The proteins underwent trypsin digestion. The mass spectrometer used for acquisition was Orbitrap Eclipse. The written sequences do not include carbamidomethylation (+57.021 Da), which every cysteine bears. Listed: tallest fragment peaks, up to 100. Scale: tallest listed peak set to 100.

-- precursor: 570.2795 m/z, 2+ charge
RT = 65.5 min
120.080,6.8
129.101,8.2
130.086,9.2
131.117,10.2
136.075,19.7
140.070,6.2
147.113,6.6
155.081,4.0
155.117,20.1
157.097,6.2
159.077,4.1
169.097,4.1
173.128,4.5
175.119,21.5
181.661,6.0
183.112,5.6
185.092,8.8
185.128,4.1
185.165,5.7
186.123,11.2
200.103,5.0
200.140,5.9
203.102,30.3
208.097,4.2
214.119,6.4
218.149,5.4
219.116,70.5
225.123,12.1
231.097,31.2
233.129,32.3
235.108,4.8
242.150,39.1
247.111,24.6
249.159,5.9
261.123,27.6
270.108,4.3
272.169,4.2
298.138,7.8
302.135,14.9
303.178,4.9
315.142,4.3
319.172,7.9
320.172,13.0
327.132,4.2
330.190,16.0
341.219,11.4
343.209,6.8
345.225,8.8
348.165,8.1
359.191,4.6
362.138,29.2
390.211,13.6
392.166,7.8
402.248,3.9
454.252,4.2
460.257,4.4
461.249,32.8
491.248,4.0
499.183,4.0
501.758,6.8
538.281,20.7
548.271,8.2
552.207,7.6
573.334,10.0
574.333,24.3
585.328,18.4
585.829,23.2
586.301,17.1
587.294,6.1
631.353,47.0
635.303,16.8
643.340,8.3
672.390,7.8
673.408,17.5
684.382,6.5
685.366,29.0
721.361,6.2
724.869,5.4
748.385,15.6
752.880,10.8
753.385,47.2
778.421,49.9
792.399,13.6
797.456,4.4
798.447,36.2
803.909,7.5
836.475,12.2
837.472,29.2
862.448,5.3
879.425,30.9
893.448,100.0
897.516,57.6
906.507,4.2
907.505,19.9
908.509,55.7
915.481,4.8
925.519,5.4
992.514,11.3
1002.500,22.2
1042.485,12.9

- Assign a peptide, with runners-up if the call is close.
  M(ox)VDFGLAAGSR (99%)

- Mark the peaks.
  120.08 [F immonium]; 175.12 [y1]; 183.11 [b2-CH4SO]; 200.10 [AAG internal]; 219.12 [a2]; 242.15 [GLA internal]; 247.11 [b2]; 298.14 [b3-CH4SO]; 319.17 [y3]; 362.14 [b3]; 390.21 [y4]; 461.25 [y5]; 538.28 [p-CH4SO++]; 574.33 [y6]; 631.35 [y7]; 778.42 [y8]; 893.45 [y9]; 992.51 [y10]
Probable co-eluting peptide: TEAYVIDAVR [z=2] - 231.10 [b2]; 302.14 [b3]; 345.23 [y3]; 573.33 [y5]; 906.51 [y8]